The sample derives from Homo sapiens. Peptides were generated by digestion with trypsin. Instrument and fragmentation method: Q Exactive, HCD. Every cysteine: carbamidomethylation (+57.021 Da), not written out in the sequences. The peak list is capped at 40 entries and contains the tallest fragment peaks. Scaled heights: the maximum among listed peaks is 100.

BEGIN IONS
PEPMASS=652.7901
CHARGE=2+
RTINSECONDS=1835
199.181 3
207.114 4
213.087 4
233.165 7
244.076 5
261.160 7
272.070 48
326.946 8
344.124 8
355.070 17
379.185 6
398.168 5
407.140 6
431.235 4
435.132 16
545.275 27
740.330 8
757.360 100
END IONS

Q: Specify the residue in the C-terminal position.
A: R, that is, arginine.

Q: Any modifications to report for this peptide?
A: Yes. To be listed: cyclisation to pyroglutamate on the N-terminus.

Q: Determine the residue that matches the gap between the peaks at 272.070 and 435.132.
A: The difference is 163.062, which corresponds to tyrosine (Y), residue mass 163.063.

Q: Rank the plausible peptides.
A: (pyro)-QCYLPDNAQGR (99%)

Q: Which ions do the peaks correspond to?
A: y7 = 757.360, b2 = 272.070, y5 = 545.275, b3 = 435.132, y7-NH3 = 740.330, a3 = 407.140, y7^2+ = 379.185, a2 = 244.076, internal PDNA = 398.168, internal PD = 213.087, y4 = 431.235

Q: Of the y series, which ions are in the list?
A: y4, y5 and y7.

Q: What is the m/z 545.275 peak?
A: Peak m/z 545.275 -> y5: the last 5 residues (NAQGR), charge 1+.

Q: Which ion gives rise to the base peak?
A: m/z 757.360: y7, the last 7 residues (PDNAQGR), charge 1+.